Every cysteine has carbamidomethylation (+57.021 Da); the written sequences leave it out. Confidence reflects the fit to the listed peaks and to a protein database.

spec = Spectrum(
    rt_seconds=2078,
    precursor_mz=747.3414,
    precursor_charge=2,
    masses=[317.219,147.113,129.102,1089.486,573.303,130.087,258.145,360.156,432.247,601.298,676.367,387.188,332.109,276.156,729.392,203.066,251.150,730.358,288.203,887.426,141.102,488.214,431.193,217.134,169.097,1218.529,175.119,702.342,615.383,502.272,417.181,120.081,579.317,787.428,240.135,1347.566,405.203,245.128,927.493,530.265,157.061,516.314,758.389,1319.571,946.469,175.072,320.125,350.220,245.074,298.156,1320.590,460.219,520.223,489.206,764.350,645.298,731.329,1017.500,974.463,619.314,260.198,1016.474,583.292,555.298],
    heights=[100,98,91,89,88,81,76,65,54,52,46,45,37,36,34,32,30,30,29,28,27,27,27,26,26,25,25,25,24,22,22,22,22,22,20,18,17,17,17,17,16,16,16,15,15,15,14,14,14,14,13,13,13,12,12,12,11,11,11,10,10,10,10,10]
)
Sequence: SDEIREPFDEEK (very strong)
PTMs: none
Chemical formula: C63H96N16O26
Calculated mass: 1492.6682 Da
Error: +0.1 ppm
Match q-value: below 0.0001
Protein: Transcriptional repressor NrdR (nrdR, B4EU17)
Precursor neutral mass: 1492.668 Da
Peak assignments: 147.113 = y1 | 276.156 = y2 | 405.203 = y3 | 520.223 = y4 | 764.350 = y6 | 203.066 = b2 | 332.109 = b3 | 601.298 = b5 | 974.463 = b8 | 1089.486 = b9 | 1218.529 = b10 | 1347.566 = b11 | 129.102 = y1-H2O | 130.087 = y1-NH3 | 258.145 = y2-H2O | 387.188 = y3-H2O | 583.292 = b5-H2O | 175.072 = a2 | 573.303 = a5 | 946.469 = a8 | 1319.571 = a11 | 360.156 = internal PFD | 120.081 = imm. F

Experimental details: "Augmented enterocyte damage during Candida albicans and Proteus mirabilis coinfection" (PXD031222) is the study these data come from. Species listed for the study: Candida albicans and Proteus mirabilis HI4320. Recorded for this sample: strain: HI4320; medium: KBM cell culture medium; treatment: none (unconditioned medium); time: 5 h. Enzyme used for proteolysis: trypsin. Spectra from Q Exactive HF.